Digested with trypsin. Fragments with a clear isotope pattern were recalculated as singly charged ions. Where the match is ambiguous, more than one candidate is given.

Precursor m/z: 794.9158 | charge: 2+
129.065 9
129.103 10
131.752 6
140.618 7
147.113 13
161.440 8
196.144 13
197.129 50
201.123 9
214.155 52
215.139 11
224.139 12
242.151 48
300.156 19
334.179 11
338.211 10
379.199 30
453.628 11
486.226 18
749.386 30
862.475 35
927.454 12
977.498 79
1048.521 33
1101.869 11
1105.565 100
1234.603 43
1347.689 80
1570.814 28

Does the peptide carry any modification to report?
Yes. Reportable: deamidation on N7.

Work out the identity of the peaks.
[(147.113, "y1"), (379.199, "y3"), (749.386, "y6"), (862.475, "y7"), (977.498, "y8"), (1048.521, "y9"), (1105.565, "y10"), (1234.603, "y11"), (1347.689, "y12"), (242.151, "b2"), (129.103, "y1-H2O"), (224.139, "b2-H2O"), (338.211, "b3-NH3"), (214.155, "a2"), (129.065, "int(GA)"), (197.129, "int(IT-H2O)"), (215.139, "int(IT)"), (300.156, "int(LEG)")]

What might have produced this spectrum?
#1 QILEGAN[Deamidated]LEQITMK, probability 99%

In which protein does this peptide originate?
Protein DEK (LOC118277058, A0A9R0DFS1, Spodoptera frugiperda), residues 602 to 615; the same sequence is also encoded elsewhere (other genes: 2).

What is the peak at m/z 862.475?
Assignment for m/z 862.475: y7, i.e. the last 7 residues (LEQITMK), charge 1+.

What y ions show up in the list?
y1, y3, y6, y7, y8, y9, y10, y11 and y12.